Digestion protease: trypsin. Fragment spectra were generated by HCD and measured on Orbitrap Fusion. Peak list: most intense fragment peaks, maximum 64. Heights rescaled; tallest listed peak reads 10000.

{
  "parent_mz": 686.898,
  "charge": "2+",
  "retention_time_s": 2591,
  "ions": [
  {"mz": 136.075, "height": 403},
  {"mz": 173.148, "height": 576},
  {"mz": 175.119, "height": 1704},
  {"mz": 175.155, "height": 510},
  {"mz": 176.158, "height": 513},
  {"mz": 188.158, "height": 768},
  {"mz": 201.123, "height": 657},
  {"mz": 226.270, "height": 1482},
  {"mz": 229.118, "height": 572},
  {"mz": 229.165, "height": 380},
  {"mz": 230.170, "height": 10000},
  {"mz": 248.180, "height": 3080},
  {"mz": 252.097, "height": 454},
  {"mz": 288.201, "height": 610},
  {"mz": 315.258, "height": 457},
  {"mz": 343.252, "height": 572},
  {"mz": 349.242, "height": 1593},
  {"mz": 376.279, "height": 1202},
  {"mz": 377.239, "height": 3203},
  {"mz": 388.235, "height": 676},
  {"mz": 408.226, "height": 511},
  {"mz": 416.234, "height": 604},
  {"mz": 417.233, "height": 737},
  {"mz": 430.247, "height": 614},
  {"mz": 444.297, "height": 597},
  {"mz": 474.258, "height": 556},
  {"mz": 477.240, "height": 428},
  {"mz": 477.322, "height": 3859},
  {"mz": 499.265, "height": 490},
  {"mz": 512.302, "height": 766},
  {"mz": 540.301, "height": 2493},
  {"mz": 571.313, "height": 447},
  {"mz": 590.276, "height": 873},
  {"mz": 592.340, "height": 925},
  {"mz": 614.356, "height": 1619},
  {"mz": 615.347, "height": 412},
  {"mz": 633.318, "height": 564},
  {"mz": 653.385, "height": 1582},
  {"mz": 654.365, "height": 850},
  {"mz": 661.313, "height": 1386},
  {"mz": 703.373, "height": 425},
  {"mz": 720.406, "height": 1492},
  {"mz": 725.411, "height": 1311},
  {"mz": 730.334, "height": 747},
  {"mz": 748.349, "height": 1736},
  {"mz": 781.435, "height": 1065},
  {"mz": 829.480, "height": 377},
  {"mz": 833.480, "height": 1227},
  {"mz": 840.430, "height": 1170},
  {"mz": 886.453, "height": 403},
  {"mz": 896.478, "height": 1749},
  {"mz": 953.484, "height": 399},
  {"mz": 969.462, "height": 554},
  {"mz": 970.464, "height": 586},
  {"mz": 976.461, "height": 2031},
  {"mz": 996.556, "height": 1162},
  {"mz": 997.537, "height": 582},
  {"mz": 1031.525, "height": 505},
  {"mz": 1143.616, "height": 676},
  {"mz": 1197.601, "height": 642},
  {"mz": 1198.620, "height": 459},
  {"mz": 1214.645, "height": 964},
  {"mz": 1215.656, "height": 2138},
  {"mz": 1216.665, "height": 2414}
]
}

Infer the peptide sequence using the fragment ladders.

The neutral mass calculated from the precursor m/z 686.898 and charge 2+ is 1371.781 Da.

Take water plus a proton (19.018) as the start and read the y series from the C-terminus:
y1 376.279: +357.261 = K(+229.16)
y2 477.322: +101.043 = T
y3 592.340: +115.018 = D
y4 720.406: +128.066 = Q
y5 833.480: +113.074 = L/I
y6 996.556: +163.076 = Y
What remains between the final y ion and the whole peptide (MH+)? 376.23 = F with the terminal +229.16

b series, read from the N-terminus, beginning at a proton (1.007):
b1 377.239: +376.232 = F with the terminal +229.16
b2 540.301: +163.062 = Y
b3 653.385: +113.084 = L/I
b4 781.435: +128.050 = Q
b5 896.478: +115.043 = D
b6 997.537: +101.059 = T
From the last b ion to the whole peptide (MH+ - H2O): 357.24 = K(+229.16)

This spectrum was matched to [TMT6plex]-FYLQDTK[TMT6plex], which has a computed mass of 1371.780 Da. Caveat: nothing in these steps tells L from I.

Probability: 0.99
Matched peaks: {"y1": 376.279, "y2": 477.322, "y3": 592.340, "y4": 720.406, "y5": 833.480, "y6": 996.556, "b1": 377.239, "b2": 540.301, "b3": 653.385, "b4": 781.435, "b5": 896.478, "b6": 997.537, "y4-17": 703.373, "a1": 349.242, "a2": 512.302, "immonium Y": 136.075, "whole tag": 230.170}